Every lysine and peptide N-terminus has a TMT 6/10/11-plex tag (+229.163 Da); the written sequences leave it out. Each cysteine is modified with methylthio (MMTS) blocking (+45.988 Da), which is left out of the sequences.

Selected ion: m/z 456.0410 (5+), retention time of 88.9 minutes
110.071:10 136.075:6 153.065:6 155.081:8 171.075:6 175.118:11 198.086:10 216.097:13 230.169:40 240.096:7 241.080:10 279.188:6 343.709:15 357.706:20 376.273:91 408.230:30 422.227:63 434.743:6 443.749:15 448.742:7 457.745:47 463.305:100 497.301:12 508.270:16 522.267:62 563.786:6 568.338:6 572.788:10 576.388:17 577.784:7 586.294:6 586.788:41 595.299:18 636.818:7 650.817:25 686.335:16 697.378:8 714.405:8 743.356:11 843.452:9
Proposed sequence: RQAEEAEEQANTNLSK (99%)
PTMs: only the fixed ones | Calculated monoisotopic mass: 2275.1810 Da | Intensity explained: 76% | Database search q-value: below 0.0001 | Order not shown by the fragments: R1-E4, T12-N13
Ion assignments:
  198.086 internal NT-H2O
  216.097 internal NT
  230.169 intact tag
  357.706 b4²⁺
  376.273 y1
  422.227 b5²⁺
  448.742 b6-H2O²⁺
  457.745 b6²⁺
  463.305 y2
  497.301 b2-NH3
  522.267 b7²⁺
  568.338 b3-NH3
  576.388 y3
  577.784 b8-H2O²⁺
  586.788 b8²⁺
  650.817 b9²⁺
  686.335 b10²⁺
  697.378 b4-NH3
  714.405 b4
  743.356 b11²⁺
  843.452 b5

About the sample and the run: Species listed for the study: Mus musculus and Rattus norvegicus. The sample was digested using trypsin. What were the spectra measured on? Q Exactive HF.